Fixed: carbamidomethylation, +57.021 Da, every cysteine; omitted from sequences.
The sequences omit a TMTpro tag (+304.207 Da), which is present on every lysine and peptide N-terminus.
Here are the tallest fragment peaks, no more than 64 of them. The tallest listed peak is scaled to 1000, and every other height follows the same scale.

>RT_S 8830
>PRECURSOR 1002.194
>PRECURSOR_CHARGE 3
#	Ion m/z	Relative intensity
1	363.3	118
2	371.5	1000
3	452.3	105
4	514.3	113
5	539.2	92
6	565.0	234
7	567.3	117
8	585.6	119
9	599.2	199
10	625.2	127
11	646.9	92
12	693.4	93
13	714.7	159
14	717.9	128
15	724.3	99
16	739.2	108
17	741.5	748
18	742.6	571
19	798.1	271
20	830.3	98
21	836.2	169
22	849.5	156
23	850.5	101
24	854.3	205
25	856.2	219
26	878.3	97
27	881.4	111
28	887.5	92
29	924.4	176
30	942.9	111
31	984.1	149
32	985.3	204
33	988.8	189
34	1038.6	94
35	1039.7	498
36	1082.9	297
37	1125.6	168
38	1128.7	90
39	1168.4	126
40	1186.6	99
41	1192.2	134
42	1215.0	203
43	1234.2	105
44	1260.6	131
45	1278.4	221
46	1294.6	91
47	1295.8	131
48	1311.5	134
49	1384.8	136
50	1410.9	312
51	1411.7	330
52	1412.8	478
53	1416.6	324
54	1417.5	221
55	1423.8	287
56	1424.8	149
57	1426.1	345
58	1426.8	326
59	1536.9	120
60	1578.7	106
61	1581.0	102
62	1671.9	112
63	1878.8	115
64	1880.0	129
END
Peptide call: FLQTEDSWVPASPDTGLDPLTVRR - 0.90
Calculated monoisotopic mass: 3003.5626 Da
Backbone bonds with an ion: 8 of 23
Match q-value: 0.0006
Protein match: Ribonuclease P protein subunit p25-like protein (RPP25L, Q8N5L8)
Protein positions: 89-112
Peak assignments: 371.5 y6 2+ | 452.3 b1 | 514.3 y4-NH3 or y9 2+ | 693.4 b3 | 741.5 y6 | 798.1 y15 2+ | 984.1 y18 2+ | 1038.6 b6 | 1125.6 b7 | 1294.6 b8-NH3 | 1311.5 b8 | 1410.9 b9 | 1411.7 b9 isotope | 1426.8 y13 | 1578.7 b11

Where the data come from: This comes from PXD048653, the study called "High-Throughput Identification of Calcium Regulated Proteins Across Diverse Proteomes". The sample material stems from Homo sapiens. Proteome integral solubility alteration (PISA) thermal stability assays were used to find proteins whose thermostability changes with calcium, across human cell lysate, yeast lysate and mouse mitochondria. In these runs, HEK293T lysates treated with EGTA, calcium, magnesium or calcium plus magnesium were heated over a 42-62 °C gradient, and the soluble fractions were TMTpro-multiplexed and fractionated. Recorded for this sample: strain: HEK293T; material: cell lysate, soluble fraction after heating; treatment: thermal gradient 42-62 °C (PISA); fraction: 3. Enzymatic digestion was performed using trypsin. The instrument was Orbitrap Eclipse, and the fragmentation method was CID. Fragment tolerance: 0.5 m/z.